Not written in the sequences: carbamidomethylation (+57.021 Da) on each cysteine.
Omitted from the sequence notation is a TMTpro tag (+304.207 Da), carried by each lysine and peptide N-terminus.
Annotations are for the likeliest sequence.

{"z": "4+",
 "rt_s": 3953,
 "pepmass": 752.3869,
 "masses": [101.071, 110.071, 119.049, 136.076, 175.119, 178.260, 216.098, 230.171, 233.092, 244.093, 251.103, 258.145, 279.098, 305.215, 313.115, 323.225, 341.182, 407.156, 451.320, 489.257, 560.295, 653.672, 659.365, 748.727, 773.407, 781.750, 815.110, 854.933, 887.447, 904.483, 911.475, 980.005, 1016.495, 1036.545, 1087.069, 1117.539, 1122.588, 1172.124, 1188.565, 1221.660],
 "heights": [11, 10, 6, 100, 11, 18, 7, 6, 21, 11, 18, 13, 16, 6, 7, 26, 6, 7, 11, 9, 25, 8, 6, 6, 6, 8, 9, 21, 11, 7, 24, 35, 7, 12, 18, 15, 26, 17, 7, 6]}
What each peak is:
mz,ion
175.119,y1 +R
489.257,y3 +WQ
560.295,y4 +A
659.365,y5 +V
773.407,y6 +N
887.447,y7 +N
1016.495,y8 +E
1117.539,y9 +T
1188.565,y10 +A
258.145,int(SAV)
101.071,Imm-Q
110.071,Imm-H
136.076,Imm-Y
305.215,tag ion
Suggested sequence: YDQSAVVATLHLSEATENNVAWQR
Estimated probability: 90%
Competing matches: none close
PTMs: only the fixed ones | Monoisotopic mass: 3005.5168 Da | Precursor error: +0.6 ppm | Bonds covered: 9 of 23 | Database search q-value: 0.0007 | From protein: Ubiquinone biosynthesis monooxygenase COQ6, mitochondrial (Coq6, Q8R1S0) | Taxon: Mus musculus | Neutral mass: 3005.518 Da

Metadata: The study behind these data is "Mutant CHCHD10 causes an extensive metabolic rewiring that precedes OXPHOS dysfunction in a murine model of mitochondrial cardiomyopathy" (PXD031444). The sample derives from Mus musculus. Experimental condition: material: heart. The protein sample was treated with trypsin for digestion. Fragmentation: HCD; instrument: Orbitrap Fusion Lumos.